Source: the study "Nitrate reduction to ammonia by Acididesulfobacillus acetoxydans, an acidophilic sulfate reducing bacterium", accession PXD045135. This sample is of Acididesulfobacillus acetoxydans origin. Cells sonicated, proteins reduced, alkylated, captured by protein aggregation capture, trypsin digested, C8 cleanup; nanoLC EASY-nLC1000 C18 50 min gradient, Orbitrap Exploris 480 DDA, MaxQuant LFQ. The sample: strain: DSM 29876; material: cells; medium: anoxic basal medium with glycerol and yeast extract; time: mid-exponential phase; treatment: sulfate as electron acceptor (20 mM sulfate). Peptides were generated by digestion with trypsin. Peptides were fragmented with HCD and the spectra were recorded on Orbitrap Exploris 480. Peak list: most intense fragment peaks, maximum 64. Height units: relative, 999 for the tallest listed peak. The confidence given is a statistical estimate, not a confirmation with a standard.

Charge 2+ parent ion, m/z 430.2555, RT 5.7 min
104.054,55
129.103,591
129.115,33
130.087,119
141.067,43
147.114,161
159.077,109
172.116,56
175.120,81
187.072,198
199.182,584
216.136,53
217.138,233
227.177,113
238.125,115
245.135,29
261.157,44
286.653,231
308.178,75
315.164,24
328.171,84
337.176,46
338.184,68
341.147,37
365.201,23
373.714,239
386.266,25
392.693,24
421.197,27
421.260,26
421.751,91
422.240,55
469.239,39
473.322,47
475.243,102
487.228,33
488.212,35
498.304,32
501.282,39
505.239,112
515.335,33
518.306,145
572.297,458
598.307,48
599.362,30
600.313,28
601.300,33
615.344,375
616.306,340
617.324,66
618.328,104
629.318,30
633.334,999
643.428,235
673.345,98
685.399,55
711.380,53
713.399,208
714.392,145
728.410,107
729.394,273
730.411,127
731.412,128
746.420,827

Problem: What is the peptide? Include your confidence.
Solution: LLDRTNK 0.99

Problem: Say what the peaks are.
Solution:
* 129.103 = y1-H2O
* 129.115 = imm. R
* 130.087 = y1-NH3
* 147.114 = y1
* 199.182 = a2
* 227.177 = b2
* 261.157 = y2
* 365.201 = y6-NH3++
* 373.714 = y6++
* 487.228 = internal DRTN
* 498.304 = b4
* 501.282 = y4-NH3
* 518.306 = y4
* 616.306 = y5-NH3
* 633.334 = y5
* 685.399 = a6
* 713.399 = b6
* 728.410 = y6-H2O
* 729.394 = y6-NH3
* 746.420 = y6

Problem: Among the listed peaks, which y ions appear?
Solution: y1, y2, y4, y5 and y6.

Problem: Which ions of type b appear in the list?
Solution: b2, b4 and b6.

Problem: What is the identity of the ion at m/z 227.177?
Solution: The signal at m/z 227.177 is annotated b2: the first 2 residues (LL), charge 1+.